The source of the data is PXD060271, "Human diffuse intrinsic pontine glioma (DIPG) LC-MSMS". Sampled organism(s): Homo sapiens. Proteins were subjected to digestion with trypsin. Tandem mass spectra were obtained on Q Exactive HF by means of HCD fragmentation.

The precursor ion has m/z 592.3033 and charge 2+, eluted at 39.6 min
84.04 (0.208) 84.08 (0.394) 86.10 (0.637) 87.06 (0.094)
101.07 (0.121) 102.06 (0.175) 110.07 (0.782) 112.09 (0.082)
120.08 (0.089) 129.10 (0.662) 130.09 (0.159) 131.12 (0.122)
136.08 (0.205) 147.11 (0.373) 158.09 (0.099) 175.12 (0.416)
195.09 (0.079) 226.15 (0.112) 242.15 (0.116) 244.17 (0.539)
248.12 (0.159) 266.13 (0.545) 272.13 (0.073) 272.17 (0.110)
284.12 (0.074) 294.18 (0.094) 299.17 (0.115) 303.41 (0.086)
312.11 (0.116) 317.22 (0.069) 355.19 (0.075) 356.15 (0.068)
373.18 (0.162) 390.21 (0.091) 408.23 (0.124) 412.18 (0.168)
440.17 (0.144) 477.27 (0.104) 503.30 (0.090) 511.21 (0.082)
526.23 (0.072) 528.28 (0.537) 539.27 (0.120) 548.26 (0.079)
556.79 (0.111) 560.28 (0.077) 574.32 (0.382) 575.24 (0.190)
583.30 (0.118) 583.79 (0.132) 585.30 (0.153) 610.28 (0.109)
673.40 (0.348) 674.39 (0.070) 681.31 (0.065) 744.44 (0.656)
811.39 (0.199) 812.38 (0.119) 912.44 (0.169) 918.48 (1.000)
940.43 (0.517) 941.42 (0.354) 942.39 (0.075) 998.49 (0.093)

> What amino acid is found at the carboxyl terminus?
Arginine, written R.

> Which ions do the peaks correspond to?
mz,ion
175.12,y1 +R
390.21,y3 +NT
503.30,y4 +I
574.32,y5 +A
673.40,y6 +V
744.44,y7 +A
918.48,y8 +C(pam)
528.28,y9 2+ +H
556.79,y10 2+ +G
266.13,b3 +AGH
440.17,b4 +C(pam)
511.21,b5 +A
610.28,b6 +V
681.31,b7 +A
158.09,y1-NH3
373.18,y3-NH3
248.12,b3-H2O
101.07,a2
412.18,a4
583.30,precursor-H2O 2+
583.79,precursor-NH3 2+
195.09,internal GH
242.15,internal AVA
284.12,internal HC(pam)-CO
299.17,internal AIN
312.11,internal HC(pam)
86.10,L/I immonium
87.06,N immonium
110.07,H immonium
112.09,R-NH3 immonium

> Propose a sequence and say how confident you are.
AGHC(pam)AVAINTR
Assignment confidence: probable, 90%
Runners-up: nothing close

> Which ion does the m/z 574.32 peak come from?
Peak at m/z 574.32, assigned y5: the last 5 residues (AINTR), charge 1+.